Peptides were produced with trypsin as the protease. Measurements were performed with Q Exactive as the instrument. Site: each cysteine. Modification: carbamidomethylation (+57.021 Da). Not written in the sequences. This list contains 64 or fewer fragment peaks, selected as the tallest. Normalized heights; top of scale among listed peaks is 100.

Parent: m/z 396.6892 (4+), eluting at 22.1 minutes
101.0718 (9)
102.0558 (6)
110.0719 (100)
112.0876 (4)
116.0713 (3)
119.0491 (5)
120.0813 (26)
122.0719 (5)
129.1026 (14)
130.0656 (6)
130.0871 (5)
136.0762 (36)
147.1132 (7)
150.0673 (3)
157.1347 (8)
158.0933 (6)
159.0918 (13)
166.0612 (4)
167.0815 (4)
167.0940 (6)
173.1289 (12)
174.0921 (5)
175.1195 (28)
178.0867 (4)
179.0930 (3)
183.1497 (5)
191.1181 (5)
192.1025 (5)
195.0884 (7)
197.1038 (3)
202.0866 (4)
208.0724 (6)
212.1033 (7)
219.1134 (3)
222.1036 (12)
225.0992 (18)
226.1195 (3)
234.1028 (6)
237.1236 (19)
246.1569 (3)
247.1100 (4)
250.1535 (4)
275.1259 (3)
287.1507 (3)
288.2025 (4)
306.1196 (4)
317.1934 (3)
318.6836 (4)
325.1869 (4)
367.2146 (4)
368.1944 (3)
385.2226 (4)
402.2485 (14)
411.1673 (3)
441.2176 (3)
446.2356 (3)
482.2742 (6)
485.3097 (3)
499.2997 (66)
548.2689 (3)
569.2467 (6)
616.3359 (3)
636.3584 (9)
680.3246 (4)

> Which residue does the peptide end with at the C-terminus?
R = arginine.

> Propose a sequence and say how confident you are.
TYSHGESWHPNLR
Confidence: 99%
Also possible: none

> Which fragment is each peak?
y1	175.1195
y2	288.2025
y3	402.2485
y4	499.2997
y4++	250.1535
y5	636.3584
y5++	318.6836
y9++	548.2689
y1-NH3	158.0933
y3-NH3	385.2226
y4-NH3	482.2742
y7-H2O++	446.2356
b2-H2O	247.1100
a2	237.1236
internal HG-CO	167.0940
internal HG	195.0884
internal SH-CO	197.1038
internal PN	212.1033
internal SH	225.0992
internal PNL	325.1869
immonium E	102.0558
immonium H	110.0719
immonium R-NH3	112.0876
immonium Y	136.0762
immonium W	159.0918

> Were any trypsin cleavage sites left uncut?
None.

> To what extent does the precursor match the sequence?
Since the calculated m/z is 396.6892, the error works out to 0.0 ppm.